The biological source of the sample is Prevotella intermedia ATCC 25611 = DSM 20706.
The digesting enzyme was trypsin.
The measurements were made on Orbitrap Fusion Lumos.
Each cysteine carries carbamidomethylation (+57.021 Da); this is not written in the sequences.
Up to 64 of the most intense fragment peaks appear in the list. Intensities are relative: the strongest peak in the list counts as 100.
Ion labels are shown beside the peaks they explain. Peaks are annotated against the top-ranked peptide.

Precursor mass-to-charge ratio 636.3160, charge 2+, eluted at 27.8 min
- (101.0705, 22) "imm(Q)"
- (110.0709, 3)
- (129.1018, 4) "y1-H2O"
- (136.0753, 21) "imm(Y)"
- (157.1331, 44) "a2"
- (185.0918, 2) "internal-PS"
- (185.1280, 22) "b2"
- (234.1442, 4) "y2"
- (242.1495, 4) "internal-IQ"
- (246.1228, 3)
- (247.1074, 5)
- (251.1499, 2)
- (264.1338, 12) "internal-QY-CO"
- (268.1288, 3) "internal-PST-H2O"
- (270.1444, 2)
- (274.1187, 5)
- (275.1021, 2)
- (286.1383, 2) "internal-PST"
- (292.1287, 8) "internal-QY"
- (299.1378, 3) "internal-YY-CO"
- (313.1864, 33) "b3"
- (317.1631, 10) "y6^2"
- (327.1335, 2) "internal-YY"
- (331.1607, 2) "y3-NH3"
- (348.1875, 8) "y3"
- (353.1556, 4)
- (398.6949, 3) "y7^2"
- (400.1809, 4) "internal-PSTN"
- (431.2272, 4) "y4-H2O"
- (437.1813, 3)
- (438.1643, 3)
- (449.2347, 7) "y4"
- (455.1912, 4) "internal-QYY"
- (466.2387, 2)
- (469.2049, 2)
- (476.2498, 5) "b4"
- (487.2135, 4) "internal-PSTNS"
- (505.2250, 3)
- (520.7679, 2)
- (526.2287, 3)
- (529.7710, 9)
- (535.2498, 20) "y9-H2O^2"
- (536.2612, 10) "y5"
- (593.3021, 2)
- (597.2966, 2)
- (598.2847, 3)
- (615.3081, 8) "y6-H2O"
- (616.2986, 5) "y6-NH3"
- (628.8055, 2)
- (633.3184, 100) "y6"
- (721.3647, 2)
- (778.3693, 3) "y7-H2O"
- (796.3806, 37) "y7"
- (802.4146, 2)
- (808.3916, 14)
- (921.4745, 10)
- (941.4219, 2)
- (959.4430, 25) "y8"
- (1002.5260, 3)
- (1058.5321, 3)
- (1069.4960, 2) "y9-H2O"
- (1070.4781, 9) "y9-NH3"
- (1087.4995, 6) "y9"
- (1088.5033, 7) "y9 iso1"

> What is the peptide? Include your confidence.
AIQYYPSTNSK
Confidence: high

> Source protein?
SusC/RagA family protein (CTM58_09530, A0A2M8TWG0), residues 551 to 561; it is shared, with other genes numbering 13.

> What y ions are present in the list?
y2, y3, y4, y5, y6, y7, y8 and y9.

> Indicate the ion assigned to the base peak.
What appears at m/z 633.3184 is y6, namely the last 6 residues (PSTNSK), charge 1+.

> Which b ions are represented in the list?
b2, b3 and b4.